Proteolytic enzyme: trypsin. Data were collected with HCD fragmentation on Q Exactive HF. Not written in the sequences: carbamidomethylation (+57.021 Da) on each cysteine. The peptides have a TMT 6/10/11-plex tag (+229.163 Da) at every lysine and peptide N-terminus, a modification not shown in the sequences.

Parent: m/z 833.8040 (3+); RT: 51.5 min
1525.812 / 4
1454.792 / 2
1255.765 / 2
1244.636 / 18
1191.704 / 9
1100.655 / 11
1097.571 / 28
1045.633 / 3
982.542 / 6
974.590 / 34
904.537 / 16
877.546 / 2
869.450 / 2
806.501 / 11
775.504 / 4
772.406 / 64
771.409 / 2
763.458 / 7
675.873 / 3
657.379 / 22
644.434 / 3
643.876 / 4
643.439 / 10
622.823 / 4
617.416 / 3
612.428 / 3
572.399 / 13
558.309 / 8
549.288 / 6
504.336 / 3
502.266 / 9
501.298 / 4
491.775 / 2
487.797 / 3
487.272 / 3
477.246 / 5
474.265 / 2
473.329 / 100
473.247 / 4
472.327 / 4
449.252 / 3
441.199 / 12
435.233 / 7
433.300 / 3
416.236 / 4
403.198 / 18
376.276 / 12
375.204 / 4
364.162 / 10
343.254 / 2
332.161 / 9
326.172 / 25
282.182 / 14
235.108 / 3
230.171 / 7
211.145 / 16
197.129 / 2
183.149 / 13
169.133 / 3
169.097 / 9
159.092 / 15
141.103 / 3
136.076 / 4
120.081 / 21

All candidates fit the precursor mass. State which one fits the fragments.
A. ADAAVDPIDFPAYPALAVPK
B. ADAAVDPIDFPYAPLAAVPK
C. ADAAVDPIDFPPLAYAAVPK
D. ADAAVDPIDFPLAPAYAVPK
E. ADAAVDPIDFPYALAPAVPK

The answer is D.

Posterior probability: 99%
Assignments: 376.276 = y1, 473.329 = y2, 572.399 = y3, 643.439 = y4, 806.501 = y5, 974.590 = y7, 487.797 = y7^2, 1045.633 = y8, 1255.765 = y10, 416.236 = b2, 487.272 = b3, 558.309 = b4, 657.379 = b5, 772.406 = b6, 982.542 = b8, 1097.571 = b9, 1244.636 = b10, 1525.812 = b13, 141.103 = AP-CO internal, 169.097 = AP internal, 169.133 = VP-CO internal, 183.149 = PI-CO internal, 197.129 = VP internal, 211.145 = PI internal, 235.108 = AY internal, 282.182 = PLA internal, 326.172 = DPI internal, 332.161 = PAY internal, 403.198 = APAY internal, 441.199 = DPID internal, 502.266 = PAYAV internal, 120.081 = Imm-F, 136.076 = Imm-Y, 230.171 = whole tag